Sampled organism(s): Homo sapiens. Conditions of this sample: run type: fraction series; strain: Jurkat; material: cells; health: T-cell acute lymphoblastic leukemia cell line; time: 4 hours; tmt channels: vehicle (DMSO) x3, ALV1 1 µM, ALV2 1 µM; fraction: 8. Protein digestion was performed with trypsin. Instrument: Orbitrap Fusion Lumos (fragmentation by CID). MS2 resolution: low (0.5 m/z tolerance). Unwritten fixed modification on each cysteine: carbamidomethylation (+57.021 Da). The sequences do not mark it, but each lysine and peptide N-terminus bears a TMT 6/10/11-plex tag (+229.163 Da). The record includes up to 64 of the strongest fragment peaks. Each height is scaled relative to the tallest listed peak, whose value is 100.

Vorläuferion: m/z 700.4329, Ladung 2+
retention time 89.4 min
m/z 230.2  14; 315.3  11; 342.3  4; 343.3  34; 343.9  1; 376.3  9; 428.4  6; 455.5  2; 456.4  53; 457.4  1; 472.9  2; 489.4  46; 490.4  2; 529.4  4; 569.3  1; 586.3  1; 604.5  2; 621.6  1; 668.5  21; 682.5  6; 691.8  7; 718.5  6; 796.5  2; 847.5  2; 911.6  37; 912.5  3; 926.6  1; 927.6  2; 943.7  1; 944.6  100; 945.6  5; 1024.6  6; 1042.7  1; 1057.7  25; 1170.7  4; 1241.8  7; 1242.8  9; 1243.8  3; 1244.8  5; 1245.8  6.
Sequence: IIPENDIK
Match confidence: very strong, 99%
Modifications: only the fixed ones | Monoisotopic mass: 1398.8488 Da | Matched intensity: 80% | Bond coverage: 7 of 7 | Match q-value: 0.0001 | Protein match: Nucleosome-remodeling factor subunit BPTF (BPTF, Q12830) | Residues: 1572-1579 | Neutral mass: 1398.851 Da | Order not shown by the fragments: none
Peaks accounted for:
376.3,y1
489.4,y2
604.5,y3
718.5,y4
847.5,y5
944.6,y6
472.9,y6++
1057.7,y7
529.4,y7++
343.3,b1
456.4,b2
682.5,b4
796.5,b5
911.6,b6
1024.6,b7
927.6,y6-NH3
315.3,a1
428.4,a2
457.4,b2 isotope
490.4,y2 isotope
912.5,b6 isotope
945.6,y6 isotope